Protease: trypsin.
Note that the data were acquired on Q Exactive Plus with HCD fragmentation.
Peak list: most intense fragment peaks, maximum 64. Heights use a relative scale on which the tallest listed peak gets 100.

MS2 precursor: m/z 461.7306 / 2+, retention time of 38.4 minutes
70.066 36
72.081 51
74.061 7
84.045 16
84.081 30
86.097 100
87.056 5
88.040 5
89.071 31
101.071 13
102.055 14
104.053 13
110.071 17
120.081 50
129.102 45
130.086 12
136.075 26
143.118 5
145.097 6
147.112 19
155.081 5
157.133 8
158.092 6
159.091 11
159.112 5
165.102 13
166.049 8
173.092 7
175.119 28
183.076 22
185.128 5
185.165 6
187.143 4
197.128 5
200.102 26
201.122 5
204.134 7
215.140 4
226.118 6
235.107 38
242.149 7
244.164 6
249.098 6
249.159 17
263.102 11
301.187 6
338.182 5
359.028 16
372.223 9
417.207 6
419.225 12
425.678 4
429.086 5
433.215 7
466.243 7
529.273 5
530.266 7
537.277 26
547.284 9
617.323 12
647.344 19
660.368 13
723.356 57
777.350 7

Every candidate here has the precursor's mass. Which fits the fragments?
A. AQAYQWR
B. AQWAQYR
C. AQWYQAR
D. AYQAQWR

The peptide is AQWAQYR (B). Ion types: b and y; matched: 3 for A, 6 for B, 4 for C and 2 for D.

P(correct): 99%
Interpreted peaks:
mz,ion
84.05,imm. Q-NH3
101.07,imm. Q
136.08,imm. Y
158.09,y1-NH3
159.09,imm. W
175.12,y1
183.08,b2-NH3
200.10,b2
338.18,y2
466.24,y3
537.28,y4
723.36,y5